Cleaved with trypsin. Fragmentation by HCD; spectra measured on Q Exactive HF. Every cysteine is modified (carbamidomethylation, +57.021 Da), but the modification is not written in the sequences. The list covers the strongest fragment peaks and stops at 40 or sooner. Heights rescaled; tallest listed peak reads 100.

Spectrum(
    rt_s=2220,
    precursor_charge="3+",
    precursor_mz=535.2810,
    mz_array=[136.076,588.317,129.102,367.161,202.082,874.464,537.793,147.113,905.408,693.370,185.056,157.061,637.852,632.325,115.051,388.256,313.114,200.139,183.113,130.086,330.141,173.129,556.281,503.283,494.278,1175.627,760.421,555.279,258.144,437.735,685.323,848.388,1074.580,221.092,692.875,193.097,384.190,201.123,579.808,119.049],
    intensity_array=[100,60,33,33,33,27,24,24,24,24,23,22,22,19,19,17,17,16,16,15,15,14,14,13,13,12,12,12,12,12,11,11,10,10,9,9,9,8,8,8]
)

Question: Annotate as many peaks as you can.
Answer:
y10^2: 588.32
y1-H2O: 129.10
b2: 202.08
y7: 874.46
y9^2: 537.79
y1: 147.11
y12-NH3^2: 693.37
b2-NH3: 185.06
y11^2: 637.85
y5: 632.33
y3: 388.26
b3-NH3: 313.11
int. VT-H2O: 183.11
y1-NH3: 130.09
b3: 330.14
int. VT-CO: 173.13
y4: 503.28
y8^2: 494.28
y10: 1175.63
y6: 760.42
y2-NH3: 258.14
y7^2: 437.74
y9: 1074.58
y12-H2O^2: 692.88
int. VT: 201.12
y10-NH3^2: 579.81

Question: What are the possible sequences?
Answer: SNQVTSINKEDLQK
Confidence: 99%

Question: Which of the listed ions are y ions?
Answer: y1, y3, y4, y5, y6, y7, y8, y9, y10 and y11.

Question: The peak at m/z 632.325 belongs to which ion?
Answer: Ion: y5. m/z: 632.325. Corresponds to the last 5 residues (EDLQK), charge 1+.

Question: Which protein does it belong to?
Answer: SusD/RagB family protein (PBR_2401, D8DUK8), residues 239 to 252.